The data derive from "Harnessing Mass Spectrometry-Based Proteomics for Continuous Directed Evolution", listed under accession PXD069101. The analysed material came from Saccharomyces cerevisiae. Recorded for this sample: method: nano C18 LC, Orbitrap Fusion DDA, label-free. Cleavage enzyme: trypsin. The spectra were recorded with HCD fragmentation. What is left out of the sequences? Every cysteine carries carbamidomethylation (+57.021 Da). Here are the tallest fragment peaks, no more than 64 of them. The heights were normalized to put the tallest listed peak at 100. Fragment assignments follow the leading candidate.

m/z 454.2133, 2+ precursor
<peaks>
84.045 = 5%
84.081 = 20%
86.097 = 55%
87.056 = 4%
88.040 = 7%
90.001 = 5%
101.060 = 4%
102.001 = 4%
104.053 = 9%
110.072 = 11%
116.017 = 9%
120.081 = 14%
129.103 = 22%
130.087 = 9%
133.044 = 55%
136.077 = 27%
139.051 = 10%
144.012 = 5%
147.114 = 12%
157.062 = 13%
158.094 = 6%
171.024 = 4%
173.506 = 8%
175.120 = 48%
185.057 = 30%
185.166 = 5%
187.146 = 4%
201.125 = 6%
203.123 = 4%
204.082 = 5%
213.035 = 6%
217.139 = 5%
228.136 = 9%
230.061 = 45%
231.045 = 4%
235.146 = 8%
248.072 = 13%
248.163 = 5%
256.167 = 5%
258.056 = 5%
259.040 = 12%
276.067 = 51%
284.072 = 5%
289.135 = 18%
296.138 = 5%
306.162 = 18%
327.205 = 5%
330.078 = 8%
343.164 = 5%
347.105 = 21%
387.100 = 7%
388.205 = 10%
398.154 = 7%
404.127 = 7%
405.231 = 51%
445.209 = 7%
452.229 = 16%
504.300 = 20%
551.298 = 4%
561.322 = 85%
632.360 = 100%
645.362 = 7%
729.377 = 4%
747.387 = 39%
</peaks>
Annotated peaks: y6 632.36, y5 561.32, a1 133.04, y3 405.23, b2 276.07, y1 175.12, y7 747.39, b3 347.11, y4 504.30, y2 306.16, y2-NH3 289.14, a2 248.07, y3-NH3 388.21, imm(M) 104.05, internal AGV 228.14, prec-H2O++ 445.21, b4 404.13, imm(D) 88.04, y1-NH3 158.09, b2-H2O 258.06, internal DAGV 343.16, internal GVV 256.17, internal AGVV 327.21, y7-H2O 729.38
Candidate peptides:
  CDAGVVMR | firm, 99%
Chemical formula: C35H62N12O12S2; Theoretical neutral mass: 906.4052 Da; Precursor error: +7.6 ppm; Matched intensity: 58%; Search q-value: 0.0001; Protein match: D-2-hydroxyglutarate--pyruvate transhydrogenase DLD3 (DLD3, P39976)